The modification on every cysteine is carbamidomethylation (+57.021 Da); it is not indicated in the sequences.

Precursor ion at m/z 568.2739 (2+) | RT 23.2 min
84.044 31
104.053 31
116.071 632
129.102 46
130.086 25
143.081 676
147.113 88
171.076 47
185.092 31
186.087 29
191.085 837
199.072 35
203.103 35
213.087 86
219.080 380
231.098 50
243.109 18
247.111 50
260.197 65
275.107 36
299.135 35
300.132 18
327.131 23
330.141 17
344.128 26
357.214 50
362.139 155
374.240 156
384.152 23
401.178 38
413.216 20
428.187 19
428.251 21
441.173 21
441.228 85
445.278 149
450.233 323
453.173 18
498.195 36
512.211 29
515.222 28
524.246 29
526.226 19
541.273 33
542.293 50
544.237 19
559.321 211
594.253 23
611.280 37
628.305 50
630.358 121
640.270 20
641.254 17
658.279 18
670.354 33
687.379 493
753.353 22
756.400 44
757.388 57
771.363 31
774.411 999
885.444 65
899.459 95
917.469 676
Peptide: SME[+14.0157]SGANANLK - 90%
Modifications: methylation on E3
Chemical formula: C45H78N14O18S
Calculated monoisotopic mass: 1134.5339 Da
Precursor mass error: -0.6 ppm
Cleavages seen: 9 of 10
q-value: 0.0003
Protein's organism: Prevotella intermedia
Precursor neutral mass: 1134.533 Da
Residues the ladder does not order: S1-M2
Peak labels: 104.05 is immonium M, 129.10 is y1-H2O, 130.09 is y1-NH3, 147.11 is y1, 186.09 is internal AN, 191.09 is a2, 203.10 is internal E[+14.0157]S-CO, 213.09 is internal E[+14.0157]S-H2O, 219.08 is b2, 231.10 is internal E[+14.0157]S, 243.11 is internal GAN, 247.11 is internal ME[+14.0157]-CO, 260.20 is y2, 275.11 is internal ME[+14.0157], 300.13 is internal NAN, 330.14 is internal SGAN, 344.13 is b3-H2O, 357.21 is y3-NH3, 362.14 is b3, 374.24 is y3, 413.22 is internal NANL, 428.25 is y4-NH3, 445.28 is y4, 450.23 is y9-H2O++, 542.29 is y5-NH3, 559.32 is y5, 630.36 is y6, 670.35 is y7-NH3, 687.38 is y7, 756.40 is y8-H2O, 757.39 is y8-NH3, 774.41 is y8, 899.46 is y9-H2O, 917.47 is y9

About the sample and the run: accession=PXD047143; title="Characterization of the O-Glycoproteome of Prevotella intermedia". The sample is from Prevotella intermedia ATCC 25611 = DSM 20706. Sample conditions: strain: ATCC 25611. The proteins underwent trypsin digestion. Acquired on Orbitrap Fusion Lumos.